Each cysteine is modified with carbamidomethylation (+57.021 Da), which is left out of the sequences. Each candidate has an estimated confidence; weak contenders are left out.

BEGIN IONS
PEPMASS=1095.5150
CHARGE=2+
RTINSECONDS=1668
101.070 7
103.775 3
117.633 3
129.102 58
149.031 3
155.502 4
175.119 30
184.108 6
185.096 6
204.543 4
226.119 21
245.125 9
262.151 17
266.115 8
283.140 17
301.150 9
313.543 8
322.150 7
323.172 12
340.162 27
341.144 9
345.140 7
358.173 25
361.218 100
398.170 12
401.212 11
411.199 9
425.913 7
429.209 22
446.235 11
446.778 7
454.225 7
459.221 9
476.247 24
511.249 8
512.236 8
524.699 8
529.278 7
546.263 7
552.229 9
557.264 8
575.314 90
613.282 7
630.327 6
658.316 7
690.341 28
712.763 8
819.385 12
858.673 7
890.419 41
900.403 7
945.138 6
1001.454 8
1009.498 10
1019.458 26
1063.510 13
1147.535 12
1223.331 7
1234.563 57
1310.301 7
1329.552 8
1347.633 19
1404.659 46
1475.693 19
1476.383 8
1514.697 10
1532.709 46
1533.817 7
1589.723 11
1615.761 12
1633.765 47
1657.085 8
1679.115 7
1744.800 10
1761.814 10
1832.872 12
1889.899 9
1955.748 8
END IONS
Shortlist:
1. GDKGAQTGAGLSQEAEDVDVSR [high, 99%]
Explained intensity: 71% | Observed mass: 2189.015 Da | Order not fixed by the main ion series: G1-D2
Peak assignments: 101.070 = immonium Q, 175.119 = y1+, 245.125 = y2-NH3+, 262.151 = y2+, 283.140 = b3-H2O+, 301.150 = b3+, 340.162 = b4-H2O+, 341.144 = b4-NH3+, 345.140 = int(SQE), 358.173 = b4+, 361.218 = y3+, 401.212 = a5+, 411.199 = b5-H2O+, 429.209 = b5+, 459.221 = y4-NH3+, 476.247 = y4+, 557.264 = b6+, 575.314 = y5+, 658.316 = b7+, 690.341 = y6+, 819.385 = y7+, 890.419 = y8+, 1001.454 = y9-H2O+, 1009.498 = y20++, 1019.458 = y9+, 1147.535 = y10+, 1234.563 = y11+, 1347.633 = y12+, 1404.659 = y13+, 1475.693 = y14+, 1514.697 = y15-H2O+, 1532.709 = y15+, 1615.761 = y16-H2O+, 1633.765 = y16+, 1744.800 = y17-NH3+, 1761.814 = y17+, 1832.872 = y18+, 1889.899 = y19+

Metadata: Conditions of this sample: run type: standard. Dissociation method: HCD. These are synthetic peptides, not a digest.